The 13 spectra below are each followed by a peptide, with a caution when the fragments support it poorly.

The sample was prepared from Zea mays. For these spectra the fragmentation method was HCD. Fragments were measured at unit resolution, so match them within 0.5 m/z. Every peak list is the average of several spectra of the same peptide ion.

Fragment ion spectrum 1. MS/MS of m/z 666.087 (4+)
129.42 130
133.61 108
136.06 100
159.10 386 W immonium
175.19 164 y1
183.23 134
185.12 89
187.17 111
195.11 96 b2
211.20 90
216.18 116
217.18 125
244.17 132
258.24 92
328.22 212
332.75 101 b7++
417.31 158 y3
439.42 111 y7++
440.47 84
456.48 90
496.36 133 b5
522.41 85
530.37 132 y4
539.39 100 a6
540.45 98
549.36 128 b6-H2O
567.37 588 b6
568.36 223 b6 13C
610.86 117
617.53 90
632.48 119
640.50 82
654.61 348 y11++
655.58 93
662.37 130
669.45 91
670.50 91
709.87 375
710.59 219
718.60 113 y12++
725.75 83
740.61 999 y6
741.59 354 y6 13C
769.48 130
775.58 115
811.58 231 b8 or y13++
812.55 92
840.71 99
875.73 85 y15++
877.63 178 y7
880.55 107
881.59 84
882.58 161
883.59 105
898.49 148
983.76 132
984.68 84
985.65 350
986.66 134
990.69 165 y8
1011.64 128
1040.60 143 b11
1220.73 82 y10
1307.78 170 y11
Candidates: {"GHGMLAPFTAGWQSN[Deamidated]DLHPLIIER": "99%"}

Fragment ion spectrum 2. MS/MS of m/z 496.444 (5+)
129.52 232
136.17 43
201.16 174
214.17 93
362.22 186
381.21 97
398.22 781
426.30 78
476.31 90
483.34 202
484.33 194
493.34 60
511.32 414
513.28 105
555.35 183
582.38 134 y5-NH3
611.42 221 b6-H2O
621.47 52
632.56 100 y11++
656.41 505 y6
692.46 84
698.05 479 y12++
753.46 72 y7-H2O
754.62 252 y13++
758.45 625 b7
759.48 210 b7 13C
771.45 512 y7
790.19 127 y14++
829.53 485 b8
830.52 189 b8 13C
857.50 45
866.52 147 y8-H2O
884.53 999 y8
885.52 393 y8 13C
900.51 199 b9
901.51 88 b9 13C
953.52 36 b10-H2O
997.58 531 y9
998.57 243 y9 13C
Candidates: {"HHPGSIEAAAIMEHILDGSSFMK": "90%"}

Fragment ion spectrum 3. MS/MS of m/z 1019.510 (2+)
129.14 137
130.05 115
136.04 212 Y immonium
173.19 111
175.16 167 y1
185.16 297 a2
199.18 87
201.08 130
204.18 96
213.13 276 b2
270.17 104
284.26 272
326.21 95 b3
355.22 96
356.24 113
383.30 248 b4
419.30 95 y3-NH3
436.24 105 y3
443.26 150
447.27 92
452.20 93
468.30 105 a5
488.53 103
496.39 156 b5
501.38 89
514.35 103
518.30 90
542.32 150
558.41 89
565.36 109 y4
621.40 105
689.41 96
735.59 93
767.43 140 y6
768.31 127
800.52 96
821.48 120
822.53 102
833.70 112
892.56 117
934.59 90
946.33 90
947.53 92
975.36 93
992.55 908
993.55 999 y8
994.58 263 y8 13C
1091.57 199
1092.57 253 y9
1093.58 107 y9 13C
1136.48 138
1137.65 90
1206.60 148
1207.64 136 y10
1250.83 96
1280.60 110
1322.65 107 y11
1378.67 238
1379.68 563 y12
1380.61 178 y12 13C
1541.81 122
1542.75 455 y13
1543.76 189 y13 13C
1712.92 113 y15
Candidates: {"IVIGLYGDDVPQ[Deamidated]TTENFR": "99%"}

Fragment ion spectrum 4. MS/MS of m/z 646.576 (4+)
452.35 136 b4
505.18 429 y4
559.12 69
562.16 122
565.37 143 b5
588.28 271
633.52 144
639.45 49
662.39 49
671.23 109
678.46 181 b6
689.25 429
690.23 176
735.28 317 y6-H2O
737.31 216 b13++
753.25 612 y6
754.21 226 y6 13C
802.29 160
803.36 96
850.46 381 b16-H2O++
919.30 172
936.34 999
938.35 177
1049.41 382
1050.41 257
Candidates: {"KPILLIHGEQDNNSGTLTM[Oxidation]QSDR": "90%"}

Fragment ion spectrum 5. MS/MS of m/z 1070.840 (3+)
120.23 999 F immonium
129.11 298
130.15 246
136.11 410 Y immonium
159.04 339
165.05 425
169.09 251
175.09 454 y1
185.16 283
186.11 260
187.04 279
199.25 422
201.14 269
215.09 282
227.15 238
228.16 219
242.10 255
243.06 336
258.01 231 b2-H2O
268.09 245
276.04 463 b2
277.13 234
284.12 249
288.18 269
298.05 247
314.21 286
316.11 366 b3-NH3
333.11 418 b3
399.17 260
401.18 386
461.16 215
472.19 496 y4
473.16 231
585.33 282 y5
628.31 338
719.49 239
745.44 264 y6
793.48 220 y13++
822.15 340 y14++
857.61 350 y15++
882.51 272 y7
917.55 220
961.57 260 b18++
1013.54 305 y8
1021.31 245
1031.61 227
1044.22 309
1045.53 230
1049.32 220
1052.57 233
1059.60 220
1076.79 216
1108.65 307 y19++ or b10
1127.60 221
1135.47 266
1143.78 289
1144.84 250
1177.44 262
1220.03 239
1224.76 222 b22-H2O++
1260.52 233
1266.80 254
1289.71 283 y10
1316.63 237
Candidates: {"FQGFTVDEALM[Oxidation]EIAGPQAYLMHC[Carbamidomethyl]LPAER": "98%"}

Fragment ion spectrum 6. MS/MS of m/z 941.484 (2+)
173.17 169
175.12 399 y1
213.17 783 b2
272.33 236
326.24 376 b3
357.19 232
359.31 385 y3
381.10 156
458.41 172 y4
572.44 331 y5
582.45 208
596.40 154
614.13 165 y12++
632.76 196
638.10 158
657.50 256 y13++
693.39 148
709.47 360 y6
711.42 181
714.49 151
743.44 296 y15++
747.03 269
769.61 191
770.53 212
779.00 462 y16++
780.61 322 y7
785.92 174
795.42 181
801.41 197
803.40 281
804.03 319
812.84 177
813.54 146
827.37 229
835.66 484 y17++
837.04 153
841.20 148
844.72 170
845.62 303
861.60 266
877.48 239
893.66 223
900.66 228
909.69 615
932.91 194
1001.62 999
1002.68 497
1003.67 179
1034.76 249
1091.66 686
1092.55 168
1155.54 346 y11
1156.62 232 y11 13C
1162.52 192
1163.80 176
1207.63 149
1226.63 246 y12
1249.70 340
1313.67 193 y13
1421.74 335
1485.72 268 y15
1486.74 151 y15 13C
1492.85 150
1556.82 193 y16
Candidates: {"IVLAGDSAGGNM[Oxidation]AHNVAIR": "99%"}

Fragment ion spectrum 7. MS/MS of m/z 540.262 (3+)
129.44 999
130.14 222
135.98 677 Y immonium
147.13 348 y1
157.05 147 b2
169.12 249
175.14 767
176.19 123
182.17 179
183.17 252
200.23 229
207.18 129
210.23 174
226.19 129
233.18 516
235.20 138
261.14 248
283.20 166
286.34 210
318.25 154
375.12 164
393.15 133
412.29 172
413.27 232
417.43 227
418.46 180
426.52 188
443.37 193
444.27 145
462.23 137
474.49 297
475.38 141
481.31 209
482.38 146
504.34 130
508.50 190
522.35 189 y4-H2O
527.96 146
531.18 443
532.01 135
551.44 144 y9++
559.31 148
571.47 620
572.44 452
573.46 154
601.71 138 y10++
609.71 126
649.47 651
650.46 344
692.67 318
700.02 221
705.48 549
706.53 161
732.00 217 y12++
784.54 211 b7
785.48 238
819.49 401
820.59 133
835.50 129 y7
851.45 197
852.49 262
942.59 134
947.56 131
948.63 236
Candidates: {"GVM[Oxidation]LTHESHAMYVK": "55%", "GVMLTHESHAM[Oxidation]YVK": "40%"}

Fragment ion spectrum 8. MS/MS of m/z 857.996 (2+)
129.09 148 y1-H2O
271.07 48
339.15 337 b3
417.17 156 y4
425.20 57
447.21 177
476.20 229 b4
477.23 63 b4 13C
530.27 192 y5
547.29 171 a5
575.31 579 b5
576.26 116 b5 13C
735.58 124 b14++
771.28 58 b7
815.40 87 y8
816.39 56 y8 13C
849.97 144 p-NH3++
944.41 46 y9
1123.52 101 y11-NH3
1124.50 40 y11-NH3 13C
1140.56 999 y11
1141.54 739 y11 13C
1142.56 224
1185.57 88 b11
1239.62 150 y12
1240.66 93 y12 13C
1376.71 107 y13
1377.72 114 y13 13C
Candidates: {"KPIHVPVEVGEINGVK": "99%"}

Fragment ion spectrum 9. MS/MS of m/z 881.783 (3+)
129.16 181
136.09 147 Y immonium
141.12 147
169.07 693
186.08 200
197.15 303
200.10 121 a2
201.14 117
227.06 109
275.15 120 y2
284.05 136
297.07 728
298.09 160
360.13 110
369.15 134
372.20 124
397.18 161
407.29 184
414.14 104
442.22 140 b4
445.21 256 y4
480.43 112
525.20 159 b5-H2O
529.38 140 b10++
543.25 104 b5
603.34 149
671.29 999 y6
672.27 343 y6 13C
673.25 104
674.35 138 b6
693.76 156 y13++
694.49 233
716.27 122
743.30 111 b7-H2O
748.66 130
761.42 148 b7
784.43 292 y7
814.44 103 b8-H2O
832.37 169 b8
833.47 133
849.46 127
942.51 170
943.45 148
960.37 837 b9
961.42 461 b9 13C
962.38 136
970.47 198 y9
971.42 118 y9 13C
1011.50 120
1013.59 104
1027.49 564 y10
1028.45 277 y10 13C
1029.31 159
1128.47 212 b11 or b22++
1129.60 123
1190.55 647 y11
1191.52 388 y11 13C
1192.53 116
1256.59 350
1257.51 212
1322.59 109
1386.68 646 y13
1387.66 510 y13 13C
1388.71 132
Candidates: {"KVDVTMSAQPAQ[Deamidated]PVYGGELPEGLQK": "75%", "KVDVTMSAQ[Deamidated]PAQPVYGGELPEGLQK": "25%"}

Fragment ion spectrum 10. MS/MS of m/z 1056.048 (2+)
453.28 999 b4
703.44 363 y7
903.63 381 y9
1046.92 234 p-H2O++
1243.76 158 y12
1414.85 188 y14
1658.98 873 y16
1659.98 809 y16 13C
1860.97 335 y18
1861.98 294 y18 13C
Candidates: {"HLSDPFGNNLLTVISGAAER": "90%"}

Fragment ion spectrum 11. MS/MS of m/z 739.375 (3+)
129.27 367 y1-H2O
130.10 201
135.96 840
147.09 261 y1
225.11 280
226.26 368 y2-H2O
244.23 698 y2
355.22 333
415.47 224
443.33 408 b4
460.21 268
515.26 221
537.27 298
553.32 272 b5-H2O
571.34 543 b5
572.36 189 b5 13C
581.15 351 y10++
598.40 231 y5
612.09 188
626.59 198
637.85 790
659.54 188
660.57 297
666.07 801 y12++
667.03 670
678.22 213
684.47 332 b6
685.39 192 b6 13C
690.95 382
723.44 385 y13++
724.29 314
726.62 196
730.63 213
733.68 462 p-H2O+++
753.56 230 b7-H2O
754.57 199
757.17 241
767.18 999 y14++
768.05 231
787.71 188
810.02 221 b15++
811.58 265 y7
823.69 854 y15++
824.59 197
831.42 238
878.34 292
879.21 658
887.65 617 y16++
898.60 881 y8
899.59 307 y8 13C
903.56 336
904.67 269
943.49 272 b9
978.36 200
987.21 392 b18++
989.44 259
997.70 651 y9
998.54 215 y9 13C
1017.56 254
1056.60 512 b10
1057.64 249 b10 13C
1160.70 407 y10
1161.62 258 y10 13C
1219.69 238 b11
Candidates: {"FASHQLSN[Deamidated]GLYVSGRPEQPK": "99%"}

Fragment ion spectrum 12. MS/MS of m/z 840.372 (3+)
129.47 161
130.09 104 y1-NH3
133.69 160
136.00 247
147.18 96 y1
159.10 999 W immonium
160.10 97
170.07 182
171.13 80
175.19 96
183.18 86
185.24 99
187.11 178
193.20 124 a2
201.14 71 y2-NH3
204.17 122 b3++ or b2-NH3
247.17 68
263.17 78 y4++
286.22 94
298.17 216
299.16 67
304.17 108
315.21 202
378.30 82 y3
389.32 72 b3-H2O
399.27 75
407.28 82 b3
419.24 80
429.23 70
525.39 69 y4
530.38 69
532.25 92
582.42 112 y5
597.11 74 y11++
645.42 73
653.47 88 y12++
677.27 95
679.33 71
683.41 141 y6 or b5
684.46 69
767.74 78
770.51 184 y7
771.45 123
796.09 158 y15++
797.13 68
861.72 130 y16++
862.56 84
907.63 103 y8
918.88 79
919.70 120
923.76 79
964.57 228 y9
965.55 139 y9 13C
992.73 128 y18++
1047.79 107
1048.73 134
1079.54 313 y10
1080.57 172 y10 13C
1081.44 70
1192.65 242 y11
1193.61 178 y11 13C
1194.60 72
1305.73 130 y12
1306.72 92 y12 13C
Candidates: {"GYWQ[Deamidated]FDMGDLLIDGHSTGFC[Carbamidomethyl]AK": "99%"}

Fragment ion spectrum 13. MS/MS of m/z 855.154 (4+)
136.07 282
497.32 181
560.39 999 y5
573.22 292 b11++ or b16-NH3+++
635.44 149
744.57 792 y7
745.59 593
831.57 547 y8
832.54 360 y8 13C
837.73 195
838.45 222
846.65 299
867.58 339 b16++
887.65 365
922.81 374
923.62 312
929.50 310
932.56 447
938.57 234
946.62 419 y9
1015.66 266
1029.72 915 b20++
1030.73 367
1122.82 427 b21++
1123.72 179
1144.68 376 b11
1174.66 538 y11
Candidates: {"HRPSSGSNSSFWTTNSGAPVWNNN[Deamidated]SALTVGQR": "70%", "HRPSSGSNSSFWTTNSGAPVWNN[Deamidated]NSALTVGQR": "5%", "HRPSSGSNSSFWTTNSGAPVWN[Deamidated]NNSALTVGQR": "5%"}